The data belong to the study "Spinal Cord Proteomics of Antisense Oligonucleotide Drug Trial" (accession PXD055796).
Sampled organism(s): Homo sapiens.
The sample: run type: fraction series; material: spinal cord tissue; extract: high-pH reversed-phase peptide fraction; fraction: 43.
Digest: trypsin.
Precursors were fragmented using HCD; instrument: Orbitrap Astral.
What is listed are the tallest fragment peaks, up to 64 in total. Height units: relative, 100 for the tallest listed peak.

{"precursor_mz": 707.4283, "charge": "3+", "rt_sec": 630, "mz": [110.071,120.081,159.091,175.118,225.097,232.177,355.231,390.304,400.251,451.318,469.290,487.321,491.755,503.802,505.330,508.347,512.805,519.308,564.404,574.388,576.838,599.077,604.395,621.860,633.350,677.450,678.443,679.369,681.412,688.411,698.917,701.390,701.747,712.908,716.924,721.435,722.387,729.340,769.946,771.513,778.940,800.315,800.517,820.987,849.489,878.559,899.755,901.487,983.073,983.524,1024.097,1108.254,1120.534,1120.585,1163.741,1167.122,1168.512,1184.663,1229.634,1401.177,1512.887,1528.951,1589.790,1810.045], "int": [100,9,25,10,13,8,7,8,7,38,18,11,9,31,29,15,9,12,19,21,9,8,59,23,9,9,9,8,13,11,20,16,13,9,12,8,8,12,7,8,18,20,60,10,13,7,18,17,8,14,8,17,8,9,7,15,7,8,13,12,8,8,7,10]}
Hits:
#1 [+304.2071]-ISVPVHSFASLNIK[+304.2071] (prob. 99%)
Formula: C86[13C]14H164N20[15N]4O25; Calculated monoisotopic mass: 2119.2651 Da; Mass error: -0.9 ppm; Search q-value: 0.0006; Source protein: Peripherin (PRPH, P41219); Protein's organism: Homo sapiens; Precursor neutral mass: 2119.263 Da; Order not fixed by the main ion series: I1-S2, P4-V5, F8-A9, S10-L11
Peak labels: 110.071 = immonium H, 800.517 = b5, 604.395 = b3, 451.318 = y1, 503.802 = b7-H2O++, 505.330 = b2, 621.860 = b9++, 564.404 = y2, 778.940 = b12++, 469.290 = b6++, 225.097 = int. HS, 701.747 = parent-NH3+++, 487.321 = b2-H2O, 512.805 = b7++, 678.443 = y3, 712.908 = b11-H2O++, 120.081 = immonium F, 390.304 = a1, 878.559 = y5